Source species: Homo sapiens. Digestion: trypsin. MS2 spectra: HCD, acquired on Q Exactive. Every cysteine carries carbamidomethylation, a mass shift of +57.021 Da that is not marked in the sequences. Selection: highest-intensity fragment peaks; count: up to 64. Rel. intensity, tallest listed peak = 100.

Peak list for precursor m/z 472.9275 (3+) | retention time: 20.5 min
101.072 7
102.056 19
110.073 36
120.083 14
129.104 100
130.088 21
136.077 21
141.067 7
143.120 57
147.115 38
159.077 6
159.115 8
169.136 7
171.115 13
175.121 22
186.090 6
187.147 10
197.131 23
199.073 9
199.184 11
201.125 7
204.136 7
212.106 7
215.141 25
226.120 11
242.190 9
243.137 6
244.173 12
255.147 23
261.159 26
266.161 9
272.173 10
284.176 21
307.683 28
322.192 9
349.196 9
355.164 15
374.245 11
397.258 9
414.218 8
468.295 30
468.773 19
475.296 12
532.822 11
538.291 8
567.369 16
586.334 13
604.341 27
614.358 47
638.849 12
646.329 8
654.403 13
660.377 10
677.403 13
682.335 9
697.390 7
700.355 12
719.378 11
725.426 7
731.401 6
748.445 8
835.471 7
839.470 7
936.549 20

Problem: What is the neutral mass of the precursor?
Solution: Subtract 1.00728 from the m/z and multiply the result by 3: 1415.761 Da.

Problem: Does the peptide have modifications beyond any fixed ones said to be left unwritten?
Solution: No modification to report.

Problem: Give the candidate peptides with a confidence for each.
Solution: LYHGQTLETLGGK 99%

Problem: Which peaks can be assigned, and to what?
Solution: 129.104 -> y1-18; 147.115 -> y1; 110.073 -> imm H; 604.341 -> y6; 261.159 -> y3; 130.088 -> y1-17; 136.077 -> imm Y; 102.056 -> imm E; 586.334 -> y6-18; 700.355 -> b6; 475.296 -> y5; 374.245 -> y4; 682.335 -> b6-18; 414.218 -> b3; 101.072 -> imm Q; 204.136 -> y2

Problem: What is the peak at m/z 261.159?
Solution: mz=261.159; ion=y3; description=the last 3 residues (GGK), charge 1+

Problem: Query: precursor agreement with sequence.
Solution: Referenced to the computed m/z of 472.9209, the error is +14.0 ppm.

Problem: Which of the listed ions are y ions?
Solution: y1, y2, y3, y4, y5 and y6.

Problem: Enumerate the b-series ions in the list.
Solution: b3 and b6.